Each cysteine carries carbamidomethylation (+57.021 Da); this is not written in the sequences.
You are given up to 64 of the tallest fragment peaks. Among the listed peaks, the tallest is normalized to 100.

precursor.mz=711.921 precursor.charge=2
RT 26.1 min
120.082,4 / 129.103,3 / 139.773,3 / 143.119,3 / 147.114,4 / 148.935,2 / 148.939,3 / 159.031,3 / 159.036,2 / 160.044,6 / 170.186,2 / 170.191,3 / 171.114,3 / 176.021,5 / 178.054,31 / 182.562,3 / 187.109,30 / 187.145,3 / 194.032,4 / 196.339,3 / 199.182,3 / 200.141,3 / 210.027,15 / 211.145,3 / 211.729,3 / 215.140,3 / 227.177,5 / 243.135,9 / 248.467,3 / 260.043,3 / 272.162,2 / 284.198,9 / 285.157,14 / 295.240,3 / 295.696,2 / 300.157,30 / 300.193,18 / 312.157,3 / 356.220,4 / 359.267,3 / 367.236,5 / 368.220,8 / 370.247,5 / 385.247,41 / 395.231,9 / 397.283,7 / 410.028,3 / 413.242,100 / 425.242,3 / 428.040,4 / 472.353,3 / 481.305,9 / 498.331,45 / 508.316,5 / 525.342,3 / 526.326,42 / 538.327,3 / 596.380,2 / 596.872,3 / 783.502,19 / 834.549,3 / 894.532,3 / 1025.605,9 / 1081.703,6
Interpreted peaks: y1-H2O at 129.103 | a2 at 143.119 | y1 at 147.114 | b2 at 171.114 | b3 at 285.157 | y3 at 359.267 | y4 at 472.353 | y7 at 783.502 | y8-NH3 at 894.532 | y9 at 1025.605
Likeliest peptide: LGNINQPVDILVK
Conf.: 80%
Neutral mass: 1421.827 Da

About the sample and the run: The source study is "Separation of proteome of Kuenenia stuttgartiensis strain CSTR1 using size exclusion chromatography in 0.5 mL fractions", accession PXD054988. Material from Candidatus Kuenenia stuttgartensis was analysed. Sample conditions: run type: fraction series; strain: CSTR1; material: cell extract; extract: size exclusion fraction F17 (0.5 mL); fraction: F17. The enzyme used for digestion was trypsin. The fragmentation method was HCD, and the measurements were made on Orbitrap Fusion.